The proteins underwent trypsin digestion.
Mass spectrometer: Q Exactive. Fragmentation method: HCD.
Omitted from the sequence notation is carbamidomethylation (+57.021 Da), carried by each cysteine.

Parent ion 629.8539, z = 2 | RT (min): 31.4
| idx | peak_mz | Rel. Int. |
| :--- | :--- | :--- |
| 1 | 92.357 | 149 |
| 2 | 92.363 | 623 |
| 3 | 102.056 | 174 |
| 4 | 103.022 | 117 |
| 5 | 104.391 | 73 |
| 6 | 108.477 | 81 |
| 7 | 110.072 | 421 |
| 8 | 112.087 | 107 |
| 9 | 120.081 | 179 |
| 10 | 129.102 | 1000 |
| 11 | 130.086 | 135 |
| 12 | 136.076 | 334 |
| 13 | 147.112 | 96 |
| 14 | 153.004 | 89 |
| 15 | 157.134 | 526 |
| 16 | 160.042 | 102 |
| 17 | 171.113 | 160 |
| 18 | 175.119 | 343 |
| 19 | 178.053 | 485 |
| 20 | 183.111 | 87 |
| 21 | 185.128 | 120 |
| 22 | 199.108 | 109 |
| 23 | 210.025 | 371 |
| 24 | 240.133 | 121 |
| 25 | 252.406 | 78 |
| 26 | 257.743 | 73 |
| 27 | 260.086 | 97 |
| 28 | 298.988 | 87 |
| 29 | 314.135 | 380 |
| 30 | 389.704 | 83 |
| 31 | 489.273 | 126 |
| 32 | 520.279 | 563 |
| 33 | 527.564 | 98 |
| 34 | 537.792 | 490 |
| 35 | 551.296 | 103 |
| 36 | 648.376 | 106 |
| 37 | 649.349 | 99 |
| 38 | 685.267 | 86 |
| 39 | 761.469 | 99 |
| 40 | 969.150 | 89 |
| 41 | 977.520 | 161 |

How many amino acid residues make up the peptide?
Residues: 11.

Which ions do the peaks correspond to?
y1+ 147.11; y4+ 520.28; y5+ 648.38; y6+ 761.47; y8+ 977.52; y8++ 489.27; y9++ 537.79; b2+ 185.13; y1-H2O+ 129.10; y1-NH3+ 130.09; a2+ 157.13; int(PTD) 314.14; E immonium 102.06; F immonium 120.08

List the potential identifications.
- ALPTDLKPFEK (confident)

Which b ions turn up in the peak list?
b2.

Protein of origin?
Glutathione S-transferase (GSTP1, B5XDI5), residues 125 to 135.

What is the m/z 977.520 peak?
m/z 977.520, ion y8+, the last 8 residues (TDLKPFEK), charge 1+.

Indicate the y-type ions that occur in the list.
y1, y4, y5, y6, y8 and y9.